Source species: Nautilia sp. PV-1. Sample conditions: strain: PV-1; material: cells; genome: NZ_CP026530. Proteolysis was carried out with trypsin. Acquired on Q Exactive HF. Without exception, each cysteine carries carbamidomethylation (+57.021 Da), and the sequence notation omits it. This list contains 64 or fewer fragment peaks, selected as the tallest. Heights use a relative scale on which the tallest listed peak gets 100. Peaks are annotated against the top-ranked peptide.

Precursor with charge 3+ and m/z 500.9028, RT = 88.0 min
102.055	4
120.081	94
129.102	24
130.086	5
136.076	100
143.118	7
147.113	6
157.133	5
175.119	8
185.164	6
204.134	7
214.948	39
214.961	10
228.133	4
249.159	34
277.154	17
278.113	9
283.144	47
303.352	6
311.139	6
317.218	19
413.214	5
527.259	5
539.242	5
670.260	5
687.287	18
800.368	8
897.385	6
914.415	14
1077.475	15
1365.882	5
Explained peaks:
136.076  Imm-Y
120.081  Imm-F
283.144  a2
249.159  int. YI-CO
129.102  y1-H2O
687.287  y5
277.154  int. YI
1077.475  y8
914.415  y7
278.113  int. YN
800.368  y6
147.113  y1
311.139  b2
897.385  y7-NH3
539.242  y8++
413.214  y3
130.086  y1-NH3
670.260  y5-NH3
527.259  y4
228.133  int. NI
102.055  Imm-E
Top hit: FYIYNICNHEK - 0.99
PTMs: only the fixed ones
Molecular formula: C69H97N17O19S
Error: -0.1 ppm
Share of listed intensity explained: 79%
From protein: Saccharopine dehydrogenase (lys, B9L7P1)
Protein positions: 324-334
Observed mass: 1499.687 Da